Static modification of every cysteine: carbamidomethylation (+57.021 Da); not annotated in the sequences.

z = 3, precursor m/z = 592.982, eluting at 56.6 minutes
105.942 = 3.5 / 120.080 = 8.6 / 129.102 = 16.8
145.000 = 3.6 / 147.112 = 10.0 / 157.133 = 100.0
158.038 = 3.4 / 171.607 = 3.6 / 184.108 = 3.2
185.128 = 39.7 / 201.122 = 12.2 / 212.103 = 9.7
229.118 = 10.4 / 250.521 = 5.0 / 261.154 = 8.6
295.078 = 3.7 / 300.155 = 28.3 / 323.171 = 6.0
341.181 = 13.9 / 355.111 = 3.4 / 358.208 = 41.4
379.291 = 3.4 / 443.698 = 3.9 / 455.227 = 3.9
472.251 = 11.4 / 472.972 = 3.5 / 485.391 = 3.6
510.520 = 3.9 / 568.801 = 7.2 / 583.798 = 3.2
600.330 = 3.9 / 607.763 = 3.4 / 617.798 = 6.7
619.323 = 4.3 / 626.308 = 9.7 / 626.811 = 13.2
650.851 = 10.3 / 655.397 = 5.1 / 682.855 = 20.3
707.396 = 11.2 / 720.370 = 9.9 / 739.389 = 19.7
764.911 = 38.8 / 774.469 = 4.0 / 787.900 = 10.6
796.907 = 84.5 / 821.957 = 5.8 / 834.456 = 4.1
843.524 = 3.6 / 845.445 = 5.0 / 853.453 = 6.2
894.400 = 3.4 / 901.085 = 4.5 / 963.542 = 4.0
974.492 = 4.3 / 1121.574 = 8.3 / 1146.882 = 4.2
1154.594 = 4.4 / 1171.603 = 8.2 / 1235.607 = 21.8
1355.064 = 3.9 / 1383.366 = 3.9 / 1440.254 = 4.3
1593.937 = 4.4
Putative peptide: ALDLLDRM[+15.9949]LTFNPNK, probability 0.99
Modifications: oxidation on M8
Molecular formula: C78H129N21O24S
Species: Homo sapiens
Precursor neutral mass: 1775.924 Da
Residues whose order the peaks leave open: R7-L9
Fragment matches: 157.133 a2, 796.907 y13 2+, 358.208 y3, 185.128 b2, 764.911 y13-CH4SO 2+, 300.155 b3, 682.855 y11 2+, 739.389 y12 2+, 129.102 y1-H2O, 341.181 y3-NH3, 626.811 y10 2+ isotope, 201.122 int(LD-CO), 472.251 y4, 707.396 y12-CH4SO 2+, 787.900 y13-H2O 2+, 229.118 int(LD), 650.851 y11-CH4SO 2+, 147.112 y1, 720.370 y6, 212.103 int(NP), 626.308 y10 2+, 261.154 y2, 120.080 imm(F), 568.801 y9 2+, 617.798 y10-NH3 2+, 853.453 y14 2+, 619.323 y5, 455.227 y4-NH3, 184.108 int(NP-CO)

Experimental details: Biological source: Homo sapiens. Cleavage enzyme: trypsin. Fragmentation used: HCD.